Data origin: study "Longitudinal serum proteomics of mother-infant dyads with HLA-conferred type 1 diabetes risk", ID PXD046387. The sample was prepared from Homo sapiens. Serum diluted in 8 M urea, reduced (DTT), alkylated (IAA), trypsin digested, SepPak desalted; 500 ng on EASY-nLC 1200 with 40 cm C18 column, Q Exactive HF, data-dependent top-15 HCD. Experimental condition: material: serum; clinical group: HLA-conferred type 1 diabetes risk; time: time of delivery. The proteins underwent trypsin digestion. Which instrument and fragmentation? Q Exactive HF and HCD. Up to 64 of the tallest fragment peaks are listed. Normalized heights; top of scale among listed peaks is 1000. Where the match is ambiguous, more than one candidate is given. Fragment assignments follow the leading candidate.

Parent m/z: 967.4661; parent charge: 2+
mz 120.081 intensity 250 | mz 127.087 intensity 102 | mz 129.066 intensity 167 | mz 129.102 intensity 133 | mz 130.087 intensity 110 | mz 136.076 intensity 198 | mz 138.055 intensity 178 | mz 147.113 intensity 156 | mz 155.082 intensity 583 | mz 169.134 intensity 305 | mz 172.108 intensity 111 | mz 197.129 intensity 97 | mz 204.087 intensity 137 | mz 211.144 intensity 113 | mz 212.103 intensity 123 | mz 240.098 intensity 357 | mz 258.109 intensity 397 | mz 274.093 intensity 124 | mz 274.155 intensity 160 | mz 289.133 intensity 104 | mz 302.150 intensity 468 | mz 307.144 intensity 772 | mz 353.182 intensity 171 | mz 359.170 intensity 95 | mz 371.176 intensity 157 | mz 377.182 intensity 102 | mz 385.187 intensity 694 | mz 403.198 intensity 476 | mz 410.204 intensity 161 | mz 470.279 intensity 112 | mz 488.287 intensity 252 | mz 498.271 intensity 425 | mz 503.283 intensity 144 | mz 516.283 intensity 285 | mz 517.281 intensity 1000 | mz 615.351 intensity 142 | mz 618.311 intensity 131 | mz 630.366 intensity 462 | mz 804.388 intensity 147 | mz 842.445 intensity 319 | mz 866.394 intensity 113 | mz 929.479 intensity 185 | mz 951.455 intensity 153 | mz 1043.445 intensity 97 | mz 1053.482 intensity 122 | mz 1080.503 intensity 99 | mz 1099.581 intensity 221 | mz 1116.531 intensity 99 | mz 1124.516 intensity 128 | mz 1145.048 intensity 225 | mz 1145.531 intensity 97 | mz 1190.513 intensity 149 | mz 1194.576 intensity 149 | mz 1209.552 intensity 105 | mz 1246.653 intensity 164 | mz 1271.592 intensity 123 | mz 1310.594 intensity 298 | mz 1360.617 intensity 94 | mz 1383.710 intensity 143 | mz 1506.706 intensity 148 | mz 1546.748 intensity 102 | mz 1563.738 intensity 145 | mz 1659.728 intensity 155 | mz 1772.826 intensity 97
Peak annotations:
- imm F, 120.08
- y(1)-H2O, 129.10
- y(1)-NH3, 130.09
- imm Y, 136.08
- y(1), 147.11
- y(2)-H2O, 289.13
- y(2), 307.14
- internal PIC[Carbamidomethyl], 371.18
- y(3)-NH3, 403.20
- y(4), 517.28
- y(5), 630.37
- y(7), 842.45
- y(8), 929.48
- y(10), 1099.58
- y(11), 1246.65
- y(12), 1383.71
Peptide matches:
1. VQC[Carbamidomethyl]YHFGLSPDLPIC[Carbamidomethyl]K (98%)
PTMs: carbamidomethylation on C3 and carbamidomethylation on C15; Chemical formula: C87H132N22O24S2; Explained intensity: 35%; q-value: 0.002; Protein match: Complement factor H (CFH, P08603); Protein's organism: Homo sapiens; Cleavage: one end was not made by the enzyme